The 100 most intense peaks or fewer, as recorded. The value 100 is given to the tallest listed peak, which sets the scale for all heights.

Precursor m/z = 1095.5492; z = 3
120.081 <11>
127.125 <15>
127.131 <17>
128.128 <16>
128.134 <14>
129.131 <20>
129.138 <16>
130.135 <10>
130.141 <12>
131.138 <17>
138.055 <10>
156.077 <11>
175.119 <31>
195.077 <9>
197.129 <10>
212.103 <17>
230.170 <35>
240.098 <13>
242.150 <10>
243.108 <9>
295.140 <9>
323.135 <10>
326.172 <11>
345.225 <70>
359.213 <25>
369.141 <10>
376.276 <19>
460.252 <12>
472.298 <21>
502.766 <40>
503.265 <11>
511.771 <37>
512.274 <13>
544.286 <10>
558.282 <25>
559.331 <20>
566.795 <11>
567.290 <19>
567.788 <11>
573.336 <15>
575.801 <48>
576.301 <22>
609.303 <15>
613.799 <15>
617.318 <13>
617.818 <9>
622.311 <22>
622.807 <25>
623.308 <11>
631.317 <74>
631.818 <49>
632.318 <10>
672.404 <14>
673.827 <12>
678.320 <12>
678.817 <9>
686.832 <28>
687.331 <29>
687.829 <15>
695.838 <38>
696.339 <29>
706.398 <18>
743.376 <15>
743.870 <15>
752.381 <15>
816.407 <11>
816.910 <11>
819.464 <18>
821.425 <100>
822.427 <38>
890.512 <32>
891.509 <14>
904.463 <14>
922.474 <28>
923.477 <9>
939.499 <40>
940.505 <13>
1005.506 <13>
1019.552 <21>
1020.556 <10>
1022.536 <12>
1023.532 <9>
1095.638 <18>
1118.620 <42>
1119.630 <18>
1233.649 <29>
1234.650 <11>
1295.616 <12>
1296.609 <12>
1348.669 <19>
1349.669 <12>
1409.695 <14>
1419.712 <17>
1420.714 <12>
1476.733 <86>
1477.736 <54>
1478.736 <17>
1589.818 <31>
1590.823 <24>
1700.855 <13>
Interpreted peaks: y1 +R at 175.12; y3 +AV at 345.23; y4 +D at 460.25; y5 +I at 573.34; y6 +V at 672.40; y8 +AF at 890.51; y9 +E at 1019.55; y10 +V at 1118.62; y11 +D at 1233.65; y12 +D at 1348.67; y13 +A at 1419.71; y14 +G at 1476.73; y15 +I at 1589.82; b1 +(+229.16)-E at 359.21; b2 +I at 472.30; b3 +S at 559.33; b4 +F at 706.40; b5 +D at 821.43; b6 +T at 922.47; y16-NH3 at 1700.86; b6-H2O at 904.46; b7-CH4SO at 1005.51; int(LQ) at 242.15; imm. F at 120.08; intact tag at 230.17; reporter ion at 127.13; reporter ion at 127.13; reporter ion at 128.13; reporter ion at 128.13; reporter ion at 129.13; reporter ion at 129.14; reporter ion at 130.14; reporter ion at 130.14; reporter ion at 131.14; b5 isotope at 822.43; y8 isotope at 891.51; b6 isotope at 923.48; y9 isotope at 1020.56; y10 isotope at 1119.63; y11 isotope at 1234.65; y12 isotope at 1349.67; y13 isotope at 1420.71; y14 isotope at 1477.74; y14 2nd isotope at 1478.74; y15 isotope at 1590.82
Call: (+229.16)-EISFDTM(+15.99)QQELQIGADDVEAFVIDAVR (0.99)
Modified residues: a TMT 6/10/11-plex tag on the N-terminus and oxidation on M7
Molecular formula: C140[13C]4H227N34[15N]O50S
Calculated mass: 3283.6121 Da
Matched intensity: 52%
Backbone bonds with an ion: 19 of 26
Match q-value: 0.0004
Protein: Eukaryotic translation initiation factor 3 subunit M (EIF3M, Q7L2H7)
Organism: Homo sapiens
Precursor neutral mass: 3283.626 Da

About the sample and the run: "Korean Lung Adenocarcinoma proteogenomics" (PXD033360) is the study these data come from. Derived from Homo sapiens. The sample: material: lung tissue; clinical group: never-smoker lung adenocarcinoma without EGFR or ALK alteration; extract: tryptic peptides, high-pH reversed-phase fraction, global proteome; fraction: 1. The peptides result from digestion with trypsin. MS instrument: Q Exactive | fragmentation: HCD.